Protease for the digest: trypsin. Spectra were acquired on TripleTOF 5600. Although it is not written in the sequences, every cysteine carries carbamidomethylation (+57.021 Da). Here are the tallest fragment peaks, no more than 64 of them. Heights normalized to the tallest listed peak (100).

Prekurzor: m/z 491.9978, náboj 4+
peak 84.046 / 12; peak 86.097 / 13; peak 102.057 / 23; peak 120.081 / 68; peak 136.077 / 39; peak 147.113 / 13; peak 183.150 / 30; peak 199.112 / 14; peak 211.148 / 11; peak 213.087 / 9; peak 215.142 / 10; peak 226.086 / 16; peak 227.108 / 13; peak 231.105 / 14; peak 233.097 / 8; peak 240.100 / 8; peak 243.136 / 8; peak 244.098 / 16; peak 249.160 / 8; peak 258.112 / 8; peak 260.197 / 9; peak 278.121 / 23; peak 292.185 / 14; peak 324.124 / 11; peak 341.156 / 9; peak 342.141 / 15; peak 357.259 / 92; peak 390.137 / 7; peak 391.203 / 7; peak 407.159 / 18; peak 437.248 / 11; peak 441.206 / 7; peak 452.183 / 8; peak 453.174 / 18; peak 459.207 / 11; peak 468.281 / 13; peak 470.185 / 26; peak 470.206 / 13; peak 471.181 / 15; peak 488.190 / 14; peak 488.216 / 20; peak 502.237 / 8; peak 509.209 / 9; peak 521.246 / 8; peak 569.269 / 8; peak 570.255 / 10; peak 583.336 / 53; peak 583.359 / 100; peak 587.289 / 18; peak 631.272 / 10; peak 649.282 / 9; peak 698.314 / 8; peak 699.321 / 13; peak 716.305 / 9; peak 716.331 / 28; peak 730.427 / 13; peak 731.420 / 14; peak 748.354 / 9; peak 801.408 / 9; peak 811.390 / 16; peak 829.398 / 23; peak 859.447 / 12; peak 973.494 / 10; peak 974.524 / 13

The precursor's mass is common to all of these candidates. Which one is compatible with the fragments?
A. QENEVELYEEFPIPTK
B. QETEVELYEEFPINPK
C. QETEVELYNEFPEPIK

Which one? C, QETEVELYNEFPEPIK.

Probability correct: 99%
Annotation:
86.097,immonium L/I
120.081,immonium F
136.077,immonium Y
147.113,y1+
240.100,b2-H2O+
258.112,b2+
260.197,y2+
407.159,int YNE
459.207,int ETEV
468.281,y4-H2O+
470.185,b4-H2O+
471.181,b4-NH3+
488.190,b4+
488.216,int NEFP
583.336,y5+
716.305,b6+
730.427,y6+
811.390,b7-H2O+
829.398,b7+
859.447,y7+
973.494,y8+